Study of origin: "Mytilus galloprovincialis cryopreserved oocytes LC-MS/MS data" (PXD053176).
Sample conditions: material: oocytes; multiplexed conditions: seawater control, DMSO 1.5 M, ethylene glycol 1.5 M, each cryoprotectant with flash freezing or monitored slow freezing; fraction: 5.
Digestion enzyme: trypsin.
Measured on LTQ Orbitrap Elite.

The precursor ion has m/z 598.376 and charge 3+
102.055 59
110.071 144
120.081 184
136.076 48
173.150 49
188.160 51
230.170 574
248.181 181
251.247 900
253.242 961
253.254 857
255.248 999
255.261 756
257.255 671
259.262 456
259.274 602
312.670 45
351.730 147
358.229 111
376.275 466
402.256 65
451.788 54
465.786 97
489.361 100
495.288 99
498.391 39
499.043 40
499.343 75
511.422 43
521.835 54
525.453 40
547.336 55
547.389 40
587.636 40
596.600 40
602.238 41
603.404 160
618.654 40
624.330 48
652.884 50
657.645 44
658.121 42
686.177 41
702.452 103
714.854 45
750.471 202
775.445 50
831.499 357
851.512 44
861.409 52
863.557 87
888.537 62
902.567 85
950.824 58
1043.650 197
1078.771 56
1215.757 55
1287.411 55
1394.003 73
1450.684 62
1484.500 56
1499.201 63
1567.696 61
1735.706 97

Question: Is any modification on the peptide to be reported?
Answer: Yes. On the peptide: a TMT 6/10/11-plex tag on the N-terminus, a TMT 6/10/11-plex tag on K1 and a TMT 6/10/11-plex tag on K9.

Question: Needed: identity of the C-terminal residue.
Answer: Lysine (K)

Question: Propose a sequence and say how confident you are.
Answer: (tmt)-K(tmt)DEVLFNIK(tmt) [99%]

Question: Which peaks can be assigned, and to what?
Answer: {"y1 +K(tmt)": 376.275, "y2 +I": 489.361, "y3 +N": 603.404, "y4 +F": 750.471, "y5 +L": 863.557, "b2 +(tmt)-K(tmt)D": 702.452, "b2(2+)": 351.730, "b3 +E": 831.499, "b4(2+) +V": 465.786, "b5 +L": 1043.650, "b7(2+) +FN": 652.884, "immonium E": 102.055, "immonium F": 120.081, "cleaved tag": 230.170}

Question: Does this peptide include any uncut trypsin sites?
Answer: Missed after K1; count 1.

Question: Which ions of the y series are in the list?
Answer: y1, y2, y3, y4 and y5.